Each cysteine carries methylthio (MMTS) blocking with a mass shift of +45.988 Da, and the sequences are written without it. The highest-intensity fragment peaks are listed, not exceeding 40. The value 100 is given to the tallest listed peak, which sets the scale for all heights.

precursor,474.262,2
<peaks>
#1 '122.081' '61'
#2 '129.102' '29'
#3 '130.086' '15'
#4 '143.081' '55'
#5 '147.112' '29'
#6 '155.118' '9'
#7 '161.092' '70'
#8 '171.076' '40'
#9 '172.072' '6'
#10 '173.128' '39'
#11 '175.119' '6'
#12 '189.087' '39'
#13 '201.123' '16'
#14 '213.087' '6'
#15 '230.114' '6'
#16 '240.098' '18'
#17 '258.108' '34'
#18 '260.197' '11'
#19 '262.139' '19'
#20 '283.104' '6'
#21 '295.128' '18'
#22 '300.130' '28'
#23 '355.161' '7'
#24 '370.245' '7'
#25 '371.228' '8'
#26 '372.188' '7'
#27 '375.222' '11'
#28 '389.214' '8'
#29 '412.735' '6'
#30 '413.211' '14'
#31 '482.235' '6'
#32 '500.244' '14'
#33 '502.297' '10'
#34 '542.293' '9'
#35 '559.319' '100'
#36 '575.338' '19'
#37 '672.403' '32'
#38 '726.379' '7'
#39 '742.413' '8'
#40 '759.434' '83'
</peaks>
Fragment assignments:
147.112,y1 +K
260.197,y2 +I
502.297,y4 +NQ
559.319,y5 +G
672.403,y6 +L
759.434,y7 +S
189.087,b2 +ST
129.102,y1-H2O
130.086,y1-NH3
370.245,y3-H2O
371.228,y3-NH3
542.293,y5-NH3
742.413,y7-NH3
171.076,b2-H2O
258.108,b3-H2O
161.092,a2
172.072,int(GN)
173.128,int(SL-CO)
201.123,int(SL)
300.130,int(GNQ)
372.188,int(SLGN)
413.211,int(LGNQ)
Best candidate: STSLGNQIK, 0.99
Chemical formula: C39H70N12O15; Intensity explained: 69%; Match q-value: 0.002; Measured neutral mass: 946.509 Da

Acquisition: The sample was taken from Marchantia polymorpha. Digestion: trypsin. Note that the data were acquired on Orbitrap Exploris 480 with HCD fragmentation.